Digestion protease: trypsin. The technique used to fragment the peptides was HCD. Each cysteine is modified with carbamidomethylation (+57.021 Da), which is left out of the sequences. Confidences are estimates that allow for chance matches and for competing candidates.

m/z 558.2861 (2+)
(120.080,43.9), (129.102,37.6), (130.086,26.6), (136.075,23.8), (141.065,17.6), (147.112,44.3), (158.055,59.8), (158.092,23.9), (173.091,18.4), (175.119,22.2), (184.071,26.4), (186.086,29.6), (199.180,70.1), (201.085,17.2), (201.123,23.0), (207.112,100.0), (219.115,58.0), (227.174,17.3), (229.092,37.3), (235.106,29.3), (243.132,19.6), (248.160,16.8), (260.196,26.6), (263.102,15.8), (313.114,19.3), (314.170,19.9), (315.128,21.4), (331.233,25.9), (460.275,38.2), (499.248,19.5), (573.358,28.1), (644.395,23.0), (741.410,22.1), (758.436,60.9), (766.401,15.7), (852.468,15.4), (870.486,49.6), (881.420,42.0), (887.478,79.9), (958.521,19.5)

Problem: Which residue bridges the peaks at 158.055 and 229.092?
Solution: Here the gap is 71.037, a match for alanine (A) with its residue mass of 71.037.

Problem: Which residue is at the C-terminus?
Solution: Lysine (K)

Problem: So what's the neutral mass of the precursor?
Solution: The m/z less the proton mass (1.00728), all multiplied by 2, is 1114.558 Da.

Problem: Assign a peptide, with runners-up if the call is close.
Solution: (+43.01)-NAENAIEALK (99%)

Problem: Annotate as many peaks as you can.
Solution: 129.102 (y1-18), 130.086 (y1-17), 147.112 (y1), 158.055 (b1), 229.092 (b2), 260.196 (y2), 314.170 (internal-AIE), 315.128 (internal-AEN), 331.233 (y3), 460.275 (y4), 573.358 (y5), 644.395 (y6), 741.410 (y7-17), 758.436 (y7), 887.478 (y8), 958.521 (y9)

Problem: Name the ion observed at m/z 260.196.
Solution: The peak at m/z 260.196 is assigned to y2, which represents the last 2 residues (LK), charge 1+.

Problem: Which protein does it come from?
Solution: Sarcoplasmic/endoplasmic reticulum calcium ATPase 1 (ATP2A1, O14983), residues 111 to 120; number of other genes with the same peptide: 1.

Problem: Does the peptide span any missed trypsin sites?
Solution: None.

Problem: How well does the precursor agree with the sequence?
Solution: Against the calculated m/z of 558.2882, the error is -3.8 ppm.